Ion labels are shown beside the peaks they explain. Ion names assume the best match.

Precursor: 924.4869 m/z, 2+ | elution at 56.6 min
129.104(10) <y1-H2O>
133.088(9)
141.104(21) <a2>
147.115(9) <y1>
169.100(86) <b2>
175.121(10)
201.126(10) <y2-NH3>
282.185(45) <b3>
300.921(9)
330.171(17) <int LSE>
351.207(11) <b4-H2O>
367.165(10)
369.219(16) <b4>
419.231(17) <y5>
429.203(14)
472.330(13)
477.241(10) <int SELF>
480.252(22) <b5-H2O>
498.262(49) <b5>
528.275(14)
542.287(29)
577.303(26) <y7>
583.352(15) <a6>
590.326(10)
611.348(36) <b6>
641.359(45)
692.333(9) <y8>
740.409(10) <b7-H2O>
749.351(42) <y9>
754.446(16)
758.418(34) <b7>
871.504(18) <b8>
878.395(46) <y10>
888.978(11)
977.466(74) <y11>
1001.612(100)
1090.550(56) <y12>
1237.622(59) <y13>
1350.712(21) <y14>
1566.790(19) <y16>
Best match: PALSELFIVEGDSAGGSAK
Chance of being right: 50%
Could also be: PAISELFIVEGDSAGGSAK, 50%
I/L variants: identical fragment masses.

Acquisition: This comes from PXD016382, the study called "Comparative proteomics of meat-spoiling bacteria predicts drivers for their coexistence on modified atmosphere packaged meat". Sample details: material: bacterial cells; medium: meat simulation medium; time: exponential growth phase. Peptides were produced with trypsin as the protease. The instrument in this experiment was Q Exactive HF-X; ions were fragmented by HCD.